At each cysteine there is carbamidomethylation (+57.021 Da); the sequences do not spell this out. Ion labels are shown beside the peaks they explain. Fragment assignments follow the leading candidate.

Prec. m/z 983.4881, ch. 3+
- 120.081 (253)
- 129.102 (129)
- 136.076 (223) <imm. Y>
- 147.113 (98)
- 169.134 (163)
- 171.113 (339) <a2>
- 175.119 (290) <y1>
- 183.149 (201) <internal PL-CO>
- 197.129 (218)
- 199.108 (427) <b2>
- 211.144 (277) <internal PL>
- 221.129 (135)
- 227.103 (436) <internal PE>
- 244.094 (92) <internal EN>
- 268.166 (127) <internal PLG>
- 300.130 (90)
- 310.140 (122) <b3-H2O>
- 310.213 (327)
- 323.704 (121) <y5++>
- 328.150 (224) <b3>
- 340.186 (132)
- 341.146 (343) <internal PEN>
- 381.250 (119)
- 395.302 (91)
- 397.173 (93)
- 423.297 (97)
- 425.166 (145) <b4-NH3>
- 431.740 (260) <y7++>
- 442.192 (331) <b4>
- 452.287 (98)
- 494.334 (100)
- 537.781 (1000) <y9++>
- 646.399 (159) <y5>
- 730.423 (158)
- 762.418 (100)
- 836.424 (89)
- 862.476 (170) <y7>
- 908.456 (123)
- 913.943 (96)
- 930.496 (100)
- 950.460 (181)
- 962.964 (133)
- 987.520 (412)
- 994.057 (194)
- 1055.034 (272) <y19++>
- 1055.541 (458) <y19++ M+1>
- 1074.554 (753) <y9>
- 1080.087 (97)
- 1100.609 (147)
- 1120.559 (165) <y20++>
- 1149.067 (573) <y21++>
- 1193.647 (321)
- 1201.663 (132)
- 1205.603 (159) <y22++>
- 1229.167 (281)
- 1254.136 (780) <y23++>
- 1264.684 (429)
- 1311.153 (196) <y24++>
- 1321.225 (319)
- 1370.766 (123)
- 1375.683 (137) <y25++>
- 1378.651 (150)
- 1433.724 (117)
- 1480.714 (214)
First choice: TPENPLGMGLITYLMAGDPDTDTTLRR
Chance of being right: 0.90
Molecular formula: C126H206N34O43S2
Monoisotopic mass: 2947.4419 Da
Bonds covered: 11 of 26
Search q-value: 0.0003
Observed mass: 2947.442 Da
Residues whose order the peaks leave open: T1-P2, G9-D18, P19-D20, T21-D22, T23-R26

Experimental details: Digestion of the proteins employed trypsin. Instrument: Orbitrap Exploris 480 (fragmentation by HCD).